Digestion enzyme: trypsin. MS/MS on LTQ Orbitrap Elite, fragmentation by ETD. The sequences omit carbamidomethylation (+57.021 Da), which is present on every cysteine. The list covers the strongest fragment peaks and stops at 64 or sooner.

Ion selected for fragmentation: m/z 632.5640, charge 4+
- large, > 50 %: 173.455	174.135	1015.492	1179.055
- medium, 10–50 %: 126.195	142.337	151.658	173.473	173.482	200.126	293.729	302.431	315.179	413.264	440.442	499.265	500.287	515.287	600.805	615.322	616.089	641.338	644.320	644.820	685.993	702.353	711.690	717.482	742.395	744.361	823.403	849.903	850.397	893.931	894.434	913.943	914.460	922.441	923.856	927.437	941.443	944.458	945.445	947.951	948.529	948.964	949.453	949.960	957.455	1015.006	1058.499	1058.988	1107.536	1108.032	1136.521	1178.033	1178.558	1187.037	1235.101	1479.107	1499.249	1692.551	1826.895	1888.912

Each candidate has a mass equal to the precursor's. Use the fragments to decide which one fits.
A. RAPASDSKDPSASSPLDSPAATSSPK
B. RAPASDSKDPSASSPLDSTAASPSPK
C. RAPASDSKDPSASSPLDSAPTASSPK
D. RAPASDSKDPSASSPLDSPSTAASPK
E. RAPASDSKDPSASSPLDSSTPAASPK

It is B, RAPASDSKDPSASSPLDSTAASPSPK. c and z ions with a match: 17 for A, 20 for B, 18 for C, 17 for D and 17 for E.

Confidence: firm, 99%
Peak annotations: 515.287: y5, 315.179: z3, 499.265: z5, 641.338: z7, 742.395: z8, 944.458: z10, 849.903: z18^2+, 1826.895: z19, 913.943: z19^2+, 957.455: z20^2+, 1058.499: z22^2+, 174.135: c1, 413.264: c4, 500.287: c5, 615.322: c6, 702.353: c7, 600.805: c12^2+, 644.320: c13^2+, 893.931: c18^2+, 1015.492: c21^2+, 1107.536: c23^2+, 644.820: c13^2+ isotope, 850.397: z18^2+ isotope, 894.434: c18^2+ isotope